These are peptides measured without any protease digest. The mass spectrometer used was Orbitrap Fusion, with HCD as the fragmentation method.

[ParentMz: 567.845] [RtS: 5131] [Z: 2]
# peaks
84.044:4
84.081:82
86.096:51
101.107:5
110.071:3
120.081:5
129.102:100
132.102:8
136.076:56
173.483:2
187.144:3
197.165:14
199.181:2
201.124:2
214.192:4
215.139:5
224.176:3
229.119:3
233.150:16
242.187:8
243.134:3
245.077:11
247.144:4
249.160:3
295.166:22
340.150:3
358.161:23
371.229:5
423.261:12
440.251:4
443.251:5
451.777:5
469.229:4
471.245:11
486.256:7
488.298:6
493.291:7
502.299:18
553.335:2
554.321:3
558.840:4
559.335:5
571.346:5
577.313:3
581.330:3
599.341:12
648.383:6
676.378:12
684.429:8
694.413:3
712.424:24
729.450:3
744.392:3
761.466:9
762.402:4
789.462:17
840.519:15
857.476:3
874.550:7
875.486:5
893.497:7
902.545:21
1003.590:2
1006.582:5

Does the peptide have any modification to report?
No modifications to list.

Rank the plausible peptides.
KIEDLIKYL
Certainty: 99%

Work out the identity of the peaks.
84.081 imm(K-NH3), 136.076 imm(Y), 86.096 imm(L/I), 712.424 b6, 358.161 internal-IED, 295.166 y2, 502.299 b8^2, 840.519 b7, 423.261 y3, 599.341 b5, 245.077 internal-ED, 471.245 internal-IEDL, 684.429 a6, 132.102 y1, 242.187 b2, 493.291 b8-H2O^2, 893.497 y7, 486.256 b4, 571.346 a5, 215.139 internal-IE-CO, 559.335 p-NH3^2, 875.486 y7-H2O, 1006.582 y8, 101.107 a1, 371.229 b3, 214.192 a2, 558.840 p-H2O^2, 84.044 imm(E-H2O), 469.229 b4-NH3, 224.176 b2-H2O, 243.134 internal-IE, 229.119 internal-DL, 581.330 b5-H2O, 694.413 b6-H2O, 340.150 internal-IED-H2O, 201.124 internal-DL-CO, 1003.590 b8

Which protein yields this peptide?
Dynactin subunit 3 (DCTN3, O75935), residues 60 to 68.

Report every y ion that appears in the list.
y1, y2, y3, y7 and y8.

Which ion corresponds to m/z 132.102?
m/z 132.102 is labelled y1, which refers to the last residue (L), charge 1+.

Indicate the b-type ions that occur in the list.
b2, b3, b4, b5, b6, b7 and b8.